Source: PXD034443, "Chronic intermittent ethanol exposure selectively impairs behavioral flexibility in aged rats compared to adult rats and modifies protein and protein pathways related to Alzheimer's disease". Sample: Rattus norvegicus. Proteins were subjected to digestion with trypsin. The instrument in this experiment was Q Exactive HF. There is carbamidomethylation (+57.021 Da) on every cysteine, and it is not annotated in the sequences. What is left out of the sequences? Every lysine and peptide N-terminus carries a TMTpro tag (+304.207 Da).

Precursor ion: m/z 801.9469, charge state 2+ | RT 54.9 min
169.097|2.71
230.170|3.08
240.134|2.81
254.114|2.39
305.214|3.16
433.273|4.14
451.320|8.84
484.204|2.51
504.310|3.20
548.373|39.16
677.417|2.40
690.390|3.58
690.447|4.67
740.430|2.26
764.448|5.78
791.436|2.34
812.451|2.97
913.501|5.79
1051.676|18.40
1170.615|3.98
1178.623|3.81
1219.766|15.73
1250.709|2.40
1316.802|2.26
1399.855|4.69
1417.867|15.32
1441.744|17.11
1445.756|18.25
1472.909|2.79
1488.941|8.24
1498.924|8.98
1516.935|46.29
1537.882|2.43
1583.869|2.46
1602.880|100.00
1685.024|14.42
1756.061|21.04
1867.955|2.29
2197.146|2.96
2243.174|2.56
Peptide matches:
* QAWTTMEK (prob. 0.90)
Formula: C59[13C]14H117N13[15N]4O20S; Theoretical neutral mass: 1601.8733 Da; Intensity explained: 33%; Cleavages seen: 5 of 7; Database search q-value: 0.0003
What each peak is:
1602.880  prec+
451.320  y1+
913.501  y5+
433.273  b1+
1170.615  y7+
690.390  b3+
504.310  b2+
305.214  whole tag
812.451  y4+
791.436  b4+